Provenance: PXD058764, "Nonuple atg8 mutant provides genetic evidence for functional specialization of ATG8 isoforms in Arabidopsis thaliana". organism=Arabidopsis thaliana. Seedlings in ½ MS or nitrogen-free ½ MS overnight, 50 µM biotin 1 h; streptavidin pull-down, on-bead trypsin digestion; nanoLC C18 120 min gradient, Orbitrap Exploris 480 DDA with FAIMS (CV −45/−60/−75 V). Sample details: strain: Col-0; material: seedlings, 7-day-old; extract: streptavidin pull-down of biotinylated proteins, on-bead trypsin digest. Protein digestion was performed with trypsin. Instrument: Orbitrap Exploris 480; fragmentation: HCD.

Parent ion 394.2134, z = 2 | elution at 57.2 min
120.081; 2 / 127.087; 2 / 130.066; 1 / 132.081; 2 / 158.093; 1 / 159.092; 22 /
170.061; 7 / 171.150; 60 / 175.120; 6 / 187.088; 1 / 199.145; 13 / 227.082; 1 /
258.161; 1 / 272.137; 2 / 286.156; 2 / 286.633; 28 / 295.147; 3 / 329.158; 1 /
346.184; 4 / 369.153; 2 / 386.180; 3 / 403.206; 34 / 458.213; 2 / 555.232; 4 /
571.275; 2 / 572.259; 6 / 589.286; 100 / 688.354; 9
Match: VVWGGNR
Estimated confidence: 0.99
Elemental formula: C35H54N12O9; Monoisotopic mass: 786.4137 Da; Precursor error: -1.8 ppm; Matched intensity: 92%; Bond coverage: 5 of 6; Peptide ends: one end was not made by the enzyme
What each peak is:
589.286  y5
171.150  a2
403.206  y4
286.633  y5-NH3 2+
159.092  imm(W)
199.145  b2
688.354  y6
572.259  y5-NH3
175.120  y1
346.184  y3
386.180  y4-NH3
295.147  y5 2+
286.156  internal VW
272.137  y2-NH3
258.161  internal VW-CO
329.158  y3-NH3
158.093  y1-NH3